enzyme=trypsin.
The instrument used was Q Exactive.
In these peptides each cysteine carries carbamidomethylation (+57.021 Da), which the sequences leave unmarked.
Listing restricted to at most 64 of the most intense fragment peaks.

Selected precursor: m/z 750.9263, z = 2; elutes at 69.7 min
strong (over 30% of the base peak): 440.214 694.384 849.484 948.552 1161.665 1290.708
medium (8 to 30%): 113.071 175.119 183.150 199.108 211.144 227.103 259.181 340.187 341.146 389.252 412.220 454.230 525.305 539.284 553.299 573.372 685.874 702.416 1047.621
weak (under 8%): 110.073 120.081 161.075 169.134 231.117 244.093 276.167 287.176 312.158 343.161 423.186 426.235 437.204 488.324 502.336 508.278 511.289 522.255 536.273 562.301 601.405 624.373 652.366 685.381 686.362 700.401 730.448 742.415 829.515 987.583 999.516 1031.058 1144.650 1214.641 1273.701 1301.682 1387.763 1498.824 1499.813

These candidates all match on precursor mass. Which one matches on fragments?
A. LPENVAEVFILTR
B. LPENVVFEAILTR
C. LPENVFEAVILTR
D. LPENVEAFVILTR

B, LPENVVFEAILTR. b and y ions matched in the spectrum: 15 for A, 19 for B, 16 for C and 16 for D.

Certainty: 99%
Fragment ions:
m/z 175.119: y1
m/z 276.167: y2
m/z 389.252: y3
m/z 502.336: y4
m/z 573.372: y5
m/z 702.416: y6
m/z 849.484: y7
m/z 948.552: y8
m/z 1047.621: y9
m/z 1161.665: y10
m/z 1290.708: y11
m/z 1387.763: y12
m/z 694.384: y12^2
m/z 211.144: b2
m/z 340.187: b3
m/z 454.230: b4
m/z 553.299: b5
m/z 652.366: b6
m/z 999.516: b9
m/z 685.874: y12-NH3^2
m/z 437.204: b4-NH3
m/z 536.273: b5-NH3
m/z 183.150: a2
m/z 426.235: a4
m/z 525.305: a5
m/z 624.373: a6
m/z 742.415: p-NH3^2
m/z 199.108: PE-CO internal
m/z 227.103: PE internal
m/z 244.093: EN internal
m/z 341.146: PEN internal
m/z 343.161: ENV internal
m/z 440.214: PENV internal
m/z 539.284: PENVV internal
m/z 686.362: PENVVF internal
m/z 120.081: imm(F)
Another precursor seems to contribute: GMPVDIHPEEGVSAVELILSR (3+), giving y4 488.324, y5 601.405, y6 730.448, y7 829.515, y9 987.583, y14 1498.824